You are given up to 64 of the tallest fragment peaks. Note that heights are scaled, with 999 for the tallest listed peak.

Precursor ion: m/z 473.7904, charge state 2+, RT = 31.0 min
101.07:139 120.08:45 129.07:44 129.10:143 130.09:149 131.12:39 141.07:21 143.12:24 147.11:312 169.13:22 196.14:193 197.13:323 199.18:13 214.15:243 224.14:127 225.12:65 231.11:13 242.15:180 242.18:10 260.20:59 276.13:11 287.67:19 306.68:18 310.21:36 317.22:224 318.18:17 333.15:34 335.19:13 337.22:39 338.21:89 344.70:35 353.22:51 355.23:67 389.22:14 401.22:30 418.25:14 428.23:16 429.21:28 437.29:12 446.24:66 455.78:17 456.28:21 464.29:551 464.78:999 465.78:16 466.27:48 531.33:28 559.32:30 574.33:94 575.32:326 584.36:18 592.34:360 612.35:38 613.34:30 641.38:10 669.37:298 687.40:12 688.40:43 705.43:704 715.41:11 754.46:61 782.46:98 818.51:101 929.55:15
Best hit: QLLQFGIK (99%)
PTMs: none; Mass error: +1.6 ppm; Explained intensity: 83%; Bond coverage: 7 of 7; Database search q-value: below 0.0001; From protein: DNA-directed RNA polymerase subunit beta (rpoB, B2UQY2); Taxon: Akkermansia muciniphila; Order taken from the database: none
Fragment matches: y1+ = 147.11, y2+ = 260.20, y3+ = 317.22, y4+ = 464.29, y5+ = 592.34, y6+ = 705.43, y6++ = 353.22, y7+ = 818.51, b2+ = 242.15, b3+ = 355.23, y1-H2O+ = 129.10, y1-NH3+ = 130.09, y2-H2O+ = 242.18, y5-NH3+ = 575.32, y6-NH3+ = 688.40, y6-NH3++ = 344.70, b2-H2O+ = 224.14, b2-NH3+ = 225.12, b3-H2O+ = 337.22, b3-NH3+ = 338.21, b4-NH3+ = 466.27, b5-H2O+ = 612.35, b5-NH3+ = 613.34, b6-H2O+ = 669.37, b7-H2O+ = 782.46, a1+ = 101.07, a2+ = 214.15, precursor-H2O++ = 464.78, internal-QF = 276.13, internal-FGI = 318.18, internal-QFG = 333.15, internal-LQF = 389.22, internal-LQFG = 446.24, imm F = 120.08

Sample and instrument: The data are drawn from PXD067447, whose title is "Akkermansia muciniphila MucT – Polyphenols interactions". The sample derives from Akkermansia muciniphila ATCC BAA-835. Experimental condition: strain: MucT (ATCC BAA-835); material: cells; medium: basal medium; treatment: vehicle control; time: 21 h. Proteins were digested with trypsin. Data were collected with HCD fragmentation on Orbitrap Exploris 480.